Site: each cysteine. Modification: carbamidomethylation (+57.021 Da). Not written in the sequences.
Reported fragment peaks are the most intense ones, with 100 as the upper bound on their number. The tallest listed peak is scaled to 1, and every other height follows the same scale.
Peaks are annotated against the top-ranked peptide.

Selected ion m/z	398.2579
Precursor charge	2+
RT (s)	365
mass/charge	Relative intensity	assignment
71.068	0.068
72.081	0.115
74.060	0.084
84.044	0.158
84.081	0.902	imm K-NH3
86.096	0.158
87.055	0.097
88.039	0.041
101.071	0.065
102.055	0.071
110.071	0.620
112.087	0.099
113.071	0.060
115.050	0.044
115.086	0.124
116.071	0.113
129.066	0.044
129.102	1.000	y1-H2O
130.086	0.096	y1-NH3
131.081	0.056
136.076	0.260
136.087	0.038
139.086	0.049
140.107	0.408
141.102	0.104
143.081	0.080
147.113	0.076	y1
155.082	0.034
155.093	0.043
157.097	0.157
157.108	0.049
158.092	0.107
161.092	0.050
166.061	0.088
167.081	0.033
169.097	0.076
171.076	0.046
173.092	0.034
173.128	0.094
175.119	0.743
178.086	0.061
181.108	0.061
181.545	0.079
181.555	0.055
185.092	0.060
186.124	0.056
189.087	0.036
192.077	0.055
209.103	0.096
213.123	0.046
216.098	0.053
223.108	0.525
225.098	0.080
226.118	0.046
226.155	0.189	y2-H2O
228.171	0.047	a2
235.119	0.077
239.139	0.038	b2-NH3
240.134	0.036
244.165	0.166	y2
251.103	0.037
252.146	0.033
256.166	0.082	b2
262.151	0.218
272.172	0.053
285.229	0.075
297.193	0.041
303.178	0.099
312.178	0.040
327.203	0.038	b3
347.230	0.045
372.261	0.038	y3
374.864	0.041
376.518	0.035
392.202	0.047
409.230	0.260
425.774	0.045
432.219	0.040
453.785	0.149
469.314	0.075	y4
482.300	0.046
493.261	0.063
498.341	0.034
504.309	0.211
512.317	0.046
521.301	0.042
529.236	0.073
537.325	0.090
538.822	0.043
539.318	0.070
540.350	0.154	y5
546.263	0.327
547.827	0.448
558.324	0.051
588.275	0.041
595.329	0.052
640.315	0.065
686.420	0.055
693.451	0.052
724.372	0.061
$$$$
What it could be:
1. AK(+56.03)APKPK	0.40

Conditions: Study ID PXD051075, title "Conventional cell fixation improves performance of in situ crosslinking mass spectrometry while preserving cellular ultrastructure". The study's record names Escherichia coli and Homo sapiens. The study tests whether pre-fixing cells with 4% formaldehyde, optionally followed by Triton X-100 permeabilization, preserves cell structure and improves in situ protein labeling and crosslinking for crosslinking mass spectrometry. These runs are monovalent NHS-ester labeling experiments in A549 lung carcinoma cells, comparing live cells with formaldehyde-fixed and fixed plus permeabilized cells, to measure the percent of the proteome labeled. The sample: strain: A549; material: cells; treatment: 4% formaldehyde fixation; dose: 1 mM labeling reagent; time: 30 min labeling; medium: Ham's F-12K with 10% FBS. Proteolysis: trypsin. How were the spectra acquired? On Orbitrap Eclipse, using HCD.